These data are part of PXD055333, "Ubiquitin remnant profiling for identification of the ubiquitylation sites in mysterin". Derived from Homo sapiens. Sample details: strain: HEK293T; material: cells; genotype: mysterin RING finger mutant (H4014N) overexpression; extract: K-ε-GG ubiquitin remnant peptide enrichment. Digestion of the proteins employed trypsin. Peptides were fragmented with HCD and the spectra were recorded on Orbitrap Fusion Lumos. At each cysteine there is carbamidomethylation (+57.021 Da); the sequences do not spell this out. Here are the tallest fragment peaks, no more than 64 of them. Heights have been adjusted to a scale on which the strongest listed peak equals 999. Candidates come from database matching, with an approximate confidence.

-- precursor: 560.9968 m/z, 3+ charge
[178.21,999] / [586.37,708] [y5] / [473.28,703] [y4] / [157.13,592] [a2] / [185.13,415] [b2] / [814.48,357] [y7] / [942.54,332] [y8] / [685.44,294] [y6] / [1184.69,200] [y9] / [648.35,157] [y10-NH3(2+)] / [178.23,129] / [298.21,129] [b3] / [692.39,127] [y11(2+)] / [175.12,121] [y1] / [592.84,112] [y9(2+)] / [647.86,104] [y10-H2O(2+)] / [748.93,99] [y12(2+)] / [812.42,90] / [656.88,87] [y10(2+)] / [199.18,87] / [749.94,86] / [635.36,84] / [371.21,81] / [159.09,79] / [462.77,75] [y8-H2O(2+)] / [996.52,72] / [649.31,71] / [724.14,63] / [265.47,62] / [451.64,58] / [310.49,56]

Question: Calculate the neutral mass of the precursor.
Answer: Multiplying (m/z − 1.00728) by 3 gives a neutral mass of 1679.969 Da.

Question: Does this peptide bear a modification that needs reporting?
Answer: Yes, a diglycine remnant of ubiquitin on K6.

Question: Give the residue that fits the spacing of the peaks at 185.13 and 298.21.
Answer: A difference of 113.08 is observed; it matches leucine or isoleucine (L/I), residue mass 113.08.

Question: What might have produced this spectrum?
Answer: ALLAQK[+114.0429]QEVLGQLR - confident, 99%

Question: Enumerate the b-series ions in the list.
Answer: b2 and b3.